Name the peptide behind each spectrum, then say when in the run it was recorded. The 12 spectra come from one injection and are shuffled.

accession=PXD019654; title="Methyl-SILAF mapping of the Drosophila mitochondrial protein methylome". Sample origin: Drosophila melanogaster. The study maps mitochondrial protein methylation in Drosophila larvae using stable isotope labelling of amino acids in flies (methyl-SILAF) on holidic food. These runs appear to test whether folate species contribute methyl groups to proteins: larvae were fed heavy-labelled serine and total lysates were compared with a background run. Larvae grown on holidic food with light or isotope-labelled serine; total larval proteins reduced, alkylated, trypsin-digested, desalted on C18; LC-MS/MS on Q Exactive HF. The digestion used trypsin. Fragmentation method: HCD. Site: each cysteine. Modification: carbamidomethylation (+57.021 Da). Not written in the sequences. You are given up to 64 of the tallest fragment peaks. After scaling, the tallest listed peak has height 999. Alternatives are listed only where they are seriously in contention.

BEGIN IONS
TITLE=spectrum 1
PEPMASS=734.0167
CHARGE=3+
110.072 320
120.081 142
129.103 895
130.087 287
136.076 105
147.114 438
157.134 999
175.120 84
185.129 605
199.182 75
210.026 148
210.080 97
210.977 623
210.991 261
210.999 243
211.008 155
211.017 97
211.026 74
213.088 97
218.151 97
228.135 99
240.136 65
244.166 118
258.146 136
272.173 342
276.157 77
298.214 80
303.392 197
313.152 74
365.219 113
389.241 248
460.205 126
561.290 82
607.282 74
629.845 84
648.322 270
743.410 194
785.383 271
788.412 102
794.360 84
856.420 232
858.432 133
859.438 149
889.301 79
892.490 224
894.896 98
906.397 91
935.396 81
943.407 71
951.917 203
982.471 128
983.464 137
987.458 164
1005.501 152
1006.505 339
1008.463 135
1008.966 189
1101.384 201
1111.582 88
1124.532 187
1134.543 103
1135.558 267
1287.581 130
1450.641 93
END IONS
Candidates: {"ALLNNSHYYHMAHSGDLEK": 0.99}
Peak annotations:
* 110.072 = imm(H)
* 129.103 = y1-H2O
* 130.087 = y1-NH3
* 136.076 = imm(Y)
* 147.114 = y1
* 157.134 = a2
* 185.129 = b2
* 228.135 = int LN
* 258.146 = y2-H2O
* 276.157 = y2
* 298.214 = b3
* 389.241 = y3
* 561.290 = y5
* 648.322 = y6
* 785.383 = y7
* 794.360 = y13^2
* 856.420 = y8
* 894.896 = y15^2
* 906.397 = b16^2
* 943.407 = y16-NH3^2
* 951.917 = y16^2
* 987.458 = y9
* 1008.463 = y17^2
* 1008.966 = y17^2+i
* 1287.581 = y11
* 1450.641 = y12
Another precursor seems to contribute: DSKEFDGATLEPR/2 at m/z 732.86, with y1 175.120, y2 272.173, b4 460.205, y7 743.410, y8 858.432, y9 1005.501, y10 1134.543
Recorded at 76.6 min

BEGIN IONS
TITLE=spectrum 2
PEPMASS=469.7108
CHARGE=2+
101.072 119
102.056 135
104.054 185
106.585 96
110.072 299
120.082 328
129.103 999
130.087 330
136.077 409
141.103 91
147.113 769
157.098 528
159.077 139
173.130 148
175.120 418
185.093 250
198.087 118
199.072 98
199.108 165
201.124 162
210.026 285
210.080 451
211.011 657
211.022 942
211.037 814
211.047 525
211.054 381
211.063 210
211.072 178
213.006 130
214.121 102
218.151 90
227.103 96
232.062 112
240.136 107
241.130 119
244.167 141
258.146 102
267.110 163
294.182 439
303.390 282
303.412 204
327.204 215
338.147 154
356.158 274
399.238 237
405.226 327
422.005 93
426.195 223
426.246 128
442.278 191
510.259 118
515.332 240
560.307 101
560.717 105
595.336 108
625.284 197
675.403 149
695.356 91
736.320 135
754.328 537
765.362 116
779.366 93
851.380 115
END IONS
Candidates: {"SPEDSEFK": 0.99}
Peak annotations:
* 102.056 = imm(E)
* 120.082 = imm(F)
* 129.103 = y1-H2O
* 130.087 = y1-NH3
* 147.113 = y1
* 157.098 = a2
* 185.093 = b2
* 294.182 = y2
* 426.195 = y7^2
* 510.259 = y4
* 625.284 = y5
* 736.320 = y6-H2O
* 754.328 = y6
* 851.380 = y7
Recorded at 51.3 min

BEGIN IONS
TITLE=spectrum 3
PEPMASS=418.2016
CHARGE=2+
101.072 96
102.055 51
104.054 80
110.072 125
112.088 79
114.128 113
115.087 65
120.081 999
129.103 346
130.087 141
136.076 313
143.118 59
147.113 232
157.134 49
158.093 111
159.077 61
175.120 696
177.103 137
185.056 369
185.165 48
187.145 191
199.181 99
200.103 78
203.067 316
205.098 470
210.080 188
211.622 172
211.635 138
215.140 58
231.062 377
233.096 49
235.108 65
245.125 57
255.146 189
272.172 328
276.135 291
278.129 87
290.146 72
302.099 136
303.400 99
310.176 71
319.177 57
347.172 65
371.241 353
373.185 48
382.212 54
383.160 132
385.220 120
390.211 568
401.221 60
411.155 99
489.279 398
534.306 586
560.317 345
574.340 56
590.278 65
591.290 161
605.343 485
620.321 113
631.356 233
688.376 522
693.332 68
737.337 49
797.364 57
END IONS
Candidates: {"DDAYVPR": 0.99}
Peak annotations:
* 112.088 = imm(R-NH3)
* 136.076 = imm(Y)
* 158.093 = y1-NH3
* 175.120 = y1
* 203.067 = a2
* 231.062 = b2
* 255.146 = y2-NH3
* 272.172 = y2
* 302.099 = b3
* 371.241 = y3
* 534.306 = y4
* 605.343 = y5
Another precursor seems to contribute: FGAAVGASR/2 at m/z 418.23, with b2 205.098, b3 276.135, b4 347.172, y4 390.211, y5 489.279, y6 560.317, y7 631.356, y8 688.376
Recorded at 54.8 min

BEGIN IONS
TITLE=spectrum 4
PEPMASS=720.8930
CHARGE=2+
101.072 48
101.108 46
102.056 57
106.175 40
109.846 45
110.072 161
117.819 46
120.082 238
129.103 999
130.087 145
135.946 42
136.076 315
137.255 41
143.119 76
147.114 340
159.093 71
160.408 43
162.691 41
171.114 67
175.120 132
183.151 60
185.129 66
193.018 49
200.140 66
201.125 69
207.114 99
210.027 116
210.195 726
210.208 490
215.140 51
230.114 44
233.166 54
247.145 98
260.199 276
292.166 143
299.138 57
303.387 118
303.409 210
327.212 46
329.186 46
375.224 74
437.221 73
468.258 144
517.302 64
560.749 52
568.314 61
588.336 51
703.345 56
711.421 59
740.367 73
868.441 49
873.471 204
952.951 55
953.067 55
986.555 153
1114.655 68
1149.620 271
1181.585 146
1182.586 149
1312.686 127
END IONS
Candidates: {"KYYIGDLAAADIK": 0.99}
Peak annotations:
* 101.108 = a1
* 129.103 = y1-H2O
* 130.087 = y1-NH3
* 136.076 = imm(Y)
* 147.114 = y1
* 260.199 = y2
* 292.166 = b2
* 375.224 = y3
* 437.221 = b3-H2O
* 517.302 = y5
* 568.314 = b4
* 588.336 = y6
* 740.367 = b6
* 873.471 = y9
* 986.555 = y10
* 1149.620 = y11
* 1181.585 = b11
* 1182.586 = b11+i
* 1312.686 = y12
Recorded at 99.9 min

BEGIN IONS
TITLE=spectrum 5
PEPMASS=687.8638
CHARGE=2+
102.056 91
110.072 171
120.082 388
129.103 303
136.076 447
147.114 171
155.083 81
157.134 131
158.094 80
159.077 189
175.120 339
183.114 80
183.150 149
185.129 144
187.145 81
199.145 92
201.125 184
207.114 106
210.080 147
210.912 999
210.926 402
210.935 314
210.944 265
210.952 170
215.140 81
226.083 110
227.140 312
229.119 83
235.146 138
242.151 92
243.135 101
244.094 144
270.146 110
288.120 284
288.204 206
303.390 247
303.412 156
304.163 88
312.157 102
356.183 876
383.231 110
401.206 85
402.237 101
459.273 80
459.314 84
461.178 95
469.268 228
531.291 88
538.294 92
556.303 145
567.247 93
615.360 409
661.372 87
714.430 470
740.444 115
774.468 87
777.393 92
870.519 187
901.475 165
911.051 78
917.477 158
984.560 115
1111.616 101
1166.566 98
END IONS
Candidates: {"ENFNGVVGVNLGR": 0.99}
Peak annotations:
* 102.056 = a1
* 120.082 = imm(F)
* 158.094 = y1-NH3
* 175.120 = y1
* 226.083 = b2-H2O
* 244.094 = b2
* 459.273 = y4
* 615.360 = y6
* 714.430 = y7
* 870.519 = y9
* 984.560 = y10
Recorded at 99.2 min

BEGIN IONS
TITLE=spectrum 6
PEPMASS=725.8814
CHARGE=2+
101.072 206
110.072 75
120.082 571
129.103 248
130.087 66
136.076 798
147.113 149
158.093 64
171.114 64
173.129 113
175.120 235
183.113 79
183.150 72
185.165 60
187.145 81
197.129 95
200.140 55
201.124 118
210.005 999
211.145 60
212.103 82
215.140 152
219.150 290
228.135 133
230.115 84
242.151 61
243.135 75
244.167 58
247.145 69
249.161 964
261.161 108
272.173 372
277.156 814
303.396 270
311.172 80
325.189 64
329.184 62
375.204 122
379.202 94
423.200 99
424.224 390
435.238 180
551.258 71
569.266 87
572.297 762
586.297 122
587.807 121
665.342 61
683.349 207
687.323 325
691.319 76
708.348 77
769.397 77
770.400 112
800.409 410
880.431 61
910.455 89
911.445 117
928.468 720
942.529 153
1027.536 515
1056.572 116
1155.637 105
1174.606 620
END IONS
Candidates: {"YLFVQLDHYPR": 0.99}
Peak annotations:
* 101.072 = imm(Q)
* 110.072 = imm(H)
* 120.082 = imm(F)
* 136.076 = imm(Y)
* 158.093 = y1-NH3
* 175.120 = y1
* 200.140 = int VQ-CO
* 219.150 = int FV-CO
* 228.135 = int VQ
* 242.151 = int QL
* 247.145 = int FV
* 249.161 = a2
* 261.161 = int LF
* 272.173 = y2
* 277.156 = b2
* 375.204 = int FVQ
* 424.224 = b3
* 435.238 = y3
* 572.297 = y4
* 587.807 = y9^2
* 687.323 = y5
* 800.409 = y6
* 910.455 = y7-H2O
* 911.445 = y7-NH3
* 928.468 = y7
* 1027.536 = y8
* 1174.606 = y9
Recorded at 108.7 min

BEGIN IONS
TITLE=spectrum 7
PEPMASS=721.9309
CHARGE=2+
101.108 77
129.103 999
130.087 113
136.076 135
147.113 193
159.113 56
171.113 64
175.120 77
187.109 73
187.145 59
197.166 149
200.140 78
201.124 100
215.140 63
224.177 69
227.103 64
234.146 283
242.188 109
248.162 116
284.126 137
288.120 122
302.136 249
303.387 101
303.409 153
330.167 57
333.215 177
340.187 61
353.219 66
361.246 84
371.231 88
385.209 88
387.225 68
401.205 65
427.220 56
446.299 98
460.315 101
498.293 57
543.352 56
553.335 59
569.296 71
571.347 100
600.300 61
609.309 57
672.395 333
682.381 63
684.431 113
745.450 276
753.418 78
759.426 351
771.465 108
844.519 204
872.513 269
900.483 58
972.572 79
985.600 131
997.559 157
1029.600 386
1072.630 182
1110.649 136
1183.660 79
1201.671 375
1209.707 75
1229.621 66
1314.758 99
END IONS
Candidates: {"KIESLLSPEIVSK": 0.99}
Peak annotations:
* 101.108 = a1
* 129.103 = y1-H2O
* 130.087 = y1-NH3
* 147.113 = y1
* 201.124 = int SL
* 224.177 = b2-H2O
* 227.103 = int PE
* 234.146 = y2
* 242.188 = b2
* 330.167 = int IES
* 333.215 = y3
* 340.187 = int PEI
* 353.219 = b3-H2O
* 371.231 = b3
* 427.220 = int LSPE
* 446.299 = y4
* 543.352 = a5
* 553.335 = b5-H2O
* 571.347 = b5
* 672.395 = y6
* 684.431 = b6
* 759.426 = y7
* 771.465 = b7
* 872.513 = y8
* 985.600 = y9
* 997.559 = b9
* 1072.630 = y10
* 1110.649 = b10
* 1183.660 = y11-H2O
* 1201.671 = y11
* 1209.707 = b11
* 1314.758 = y12
Another precursor seems to contribute: VSDLGQVGEVVITK/2 at m/z 722.41, with b2 187.109, y2 248.162, b3 302.136, y3 361.246, y4 460.315, b6 600.300, y7 745.450, y8 844.519, y9 972.572, y10 1029.600
Recorded at 98.8 min

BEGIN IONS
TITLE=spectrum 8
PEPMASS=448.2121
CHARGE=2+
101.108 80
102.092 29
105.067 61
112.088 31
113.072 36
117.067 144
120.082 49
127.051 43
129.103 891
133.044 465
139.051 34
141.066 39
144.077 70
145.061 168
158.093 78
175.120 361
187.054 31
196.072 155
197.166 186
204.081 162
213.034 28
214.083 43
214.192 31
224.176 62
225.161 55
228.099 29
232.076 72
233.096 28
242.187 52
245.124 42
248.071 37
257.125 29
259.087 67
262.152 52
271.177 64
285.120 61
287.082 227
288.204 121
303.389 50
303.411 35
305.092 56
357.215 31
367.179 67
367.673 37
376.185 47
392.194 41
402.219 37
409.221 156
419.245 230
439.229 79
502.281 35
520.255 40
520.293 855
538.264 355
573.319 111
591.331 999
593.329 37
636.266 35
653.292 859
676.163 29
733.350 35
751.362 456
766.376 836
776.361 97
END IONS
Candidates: {"GSCATMLR": 0.99}
Peak annotations:
* 112.088 = imm(R-NH3)
* 117.067 = a2
* 127.051 = b2-H2O
* 133.044 = imm(C(cam))
* 145.061 = b2
* 158.093 = y1-NH3
* 175.120 = y1
* 204.081 = int CA-CO
* 232.076 = int CA
* 233.096 = int TM
* 248.071 = int SC
* 271.177 = y2-NH3
* 287.082 = b3-H2O
* 288.204 = y2
* 305.092 = b3
* 367.179 = y6-H2O^2
* 367.673 = y6-NH3^2
* 376.185 = y6^2
* 402.219 = y3-NH3
* 419.245 = y3
* 502.281 = y4-H2O
* 520.293 = y4
* 573.319 = y5-H2O
* 591.331 = y5
* 733.350 = y6-H2O
* 751.362 = y6
Recorded at 55.7 min

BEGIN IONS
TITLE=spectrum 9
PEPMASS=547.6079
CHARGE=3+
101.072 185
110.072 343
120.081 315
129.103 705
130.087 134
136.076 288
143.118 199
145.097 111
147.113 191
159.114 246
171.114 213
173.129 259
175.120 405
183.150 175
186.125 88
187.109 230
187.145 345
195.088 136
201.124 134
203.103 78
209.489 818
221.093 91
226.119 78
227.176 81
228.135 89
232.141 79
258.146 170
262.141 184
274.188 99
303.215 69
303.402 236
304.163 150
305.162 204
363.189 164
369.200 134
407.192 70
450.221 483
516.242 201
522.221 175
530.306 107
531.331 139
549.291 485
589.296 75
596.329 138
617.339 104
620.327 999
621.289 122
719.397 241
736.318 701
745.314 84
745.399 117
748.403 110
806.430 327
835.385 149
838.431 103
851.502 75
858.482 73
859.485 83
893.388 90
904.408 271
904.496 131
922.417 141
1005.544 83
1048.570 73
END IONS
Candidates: {"KYDDVDVSVAVSTDK": 0.99}
Peak annotations:
* 129.103 = y1-H2O
* 130.087 = y1-NH3
* 136.076 = imm(Y)
* 147.113 = y1
* 258.146 = int SVA
* 262.141 = y2
* 363.189 = y3
* 407.192 = b3
* 450.221 = y4
* 522.221 = b4
* 549.291 = y5
* 620.327 = y6
* 621.289 = b5
* 719.397 = y7
* 736.318 = b6
* 806.430 = y8
* 835.385 = b7
* 904.408 = b8-H2O
* 922.417 = b8
Recorded at 78.5 min

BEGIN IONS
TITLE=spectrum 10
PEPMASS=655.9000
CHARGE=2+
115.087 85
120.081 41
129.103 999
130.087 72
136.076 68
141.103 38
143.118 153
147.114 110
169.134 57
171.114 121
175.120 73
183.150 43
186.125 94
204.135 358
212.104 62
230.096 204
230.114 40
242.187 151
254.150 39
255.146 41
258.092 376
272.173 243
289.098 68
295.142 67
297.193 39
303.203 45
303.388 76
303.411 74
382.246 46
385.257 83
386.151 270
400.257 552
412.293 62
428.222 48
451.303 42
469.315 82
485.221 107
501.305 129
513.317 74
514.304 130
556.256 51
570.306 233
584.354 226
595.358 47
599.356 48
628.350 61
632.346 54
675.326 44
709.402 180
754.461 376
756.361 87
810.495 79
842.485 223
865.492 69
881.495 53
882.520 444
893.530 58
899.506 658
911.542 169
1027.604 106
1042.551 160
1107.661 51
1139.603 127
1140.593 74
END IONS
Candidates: {"IGLKGPLMTPVGK": 0.99}
Peak annotations:
* 129.103 = y1-H2O
* 130.087 = y1-NH3
* 143.118 = a2
* 147.114 = y1
* 171.114 = b2
* 186.125 = y2-H2O
* 204.135 = y2
* 254.150 = int PVG
* 303.203 = y3
* 382.246 = y4-H2O
* 400.257 = y4
* 412.293 = b4
* 451.303 = b5-H2O
* 469.315 = b5
* 501.305 = y5
* 514.304 = y10^2
* 599.356 = y12^2
* 632.346 = y6
* 810.495 = b8
* 842.485 = y8
* 881.495 = y9-H2O
* 893.530 = b9-H2O
* 899.506 = y9
* 911.542 = b9
* 1027.604 = y10
* 1107.661 = b11
Recorded at 92.8 min

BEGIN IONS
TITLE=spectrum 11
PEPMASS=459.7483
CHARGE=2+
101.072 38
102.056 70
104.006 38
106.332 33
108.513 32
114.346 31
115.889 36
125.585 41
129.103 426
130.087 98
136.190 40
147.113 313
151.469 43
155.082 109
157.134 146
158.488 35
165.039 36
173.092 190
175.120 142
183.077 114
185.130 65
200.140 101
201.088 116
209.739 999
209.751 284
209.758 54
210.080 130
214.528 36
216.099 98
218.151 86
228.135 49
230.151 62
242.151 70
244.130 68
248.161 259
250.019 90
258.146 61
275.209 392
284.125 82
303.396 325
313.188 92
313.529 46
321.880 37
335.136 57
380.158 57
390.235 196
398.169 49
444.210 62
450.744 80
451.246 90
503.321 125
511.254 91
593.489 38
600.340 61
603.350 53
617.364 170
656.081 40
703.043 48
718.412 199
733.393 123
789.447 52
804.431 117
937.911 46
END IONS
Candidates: {"EATNIDKK": 0.99}
Peak annotations:
* 102.056 = a1
* 129.103 = y1-H2O
* 130.087 = y1-NH3
* 147.113 = y1
* 173.092 = a2
* 183.077 = b2-H2O
* 201.088 = b2
* 275.209 = y2
* 284.125 = b3-H2O
* 390.235 = y3
* 398.169 = b4-H2O
* 444.210 = int TNID
* 450.744 = p-H2O^2
* 451.246 = p-H2O^2+i
* 503.321 = y4
* 511.254 = b5-H2O
* 600.340 = y5-NH3
* 617.364 = y5
* 718.412 = y6
* 789.447 = y7
Recorded at 31.7 min

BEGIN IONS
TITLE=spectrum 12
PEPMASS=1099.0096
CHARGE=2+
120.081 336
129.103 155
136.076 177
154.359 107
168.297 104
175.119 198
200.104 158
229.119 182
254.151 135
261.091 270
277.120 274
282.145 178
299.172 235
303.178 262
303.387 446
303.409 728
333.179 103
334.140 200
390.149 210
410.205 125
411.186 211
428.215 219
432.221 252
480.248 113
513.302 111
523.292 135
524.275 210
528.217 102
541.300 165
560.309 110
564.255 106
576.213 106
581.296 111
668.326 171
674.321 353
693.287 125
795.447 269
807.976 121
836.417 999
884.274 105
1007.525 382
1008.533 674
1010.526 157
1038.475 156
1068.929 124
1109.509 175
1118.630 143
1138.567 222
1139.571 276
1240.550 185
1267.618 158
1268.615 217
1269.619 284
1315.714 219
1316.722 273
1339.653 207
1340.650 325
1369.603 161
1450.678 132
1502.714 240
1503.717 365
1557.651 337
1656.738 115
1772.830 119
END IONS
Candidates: {"QAVEIVGMEMASDPASTFADK": 0.90}
Peak annotations:
* 120.081 = imm(F)
* 129.103 = y1-H2O
* 200.104 = b2
* 282.145 = b3-NH3
* 299.172 = b3
* 333.179 = y3
* 334.140 = int FAD
* 410.205 = b4-H2O
* 411.186 = b4-NH3
* 428.215 = b4
* 480.248 = y4
* 513.302 = a5
* 523.292 = b5-H2O
* 524.275 = b5-NH3
* 541.300 = b5
* 581.296 = y5
* 668.326 = y6
* 836.417 = y8
* 1038.475 = y10
* 1109.509 = y11
* 1240.550 = y12
* 1369.603 = y13
* 1557.651 = y15
* 1656.738 = y16
Recorded at 122.5 min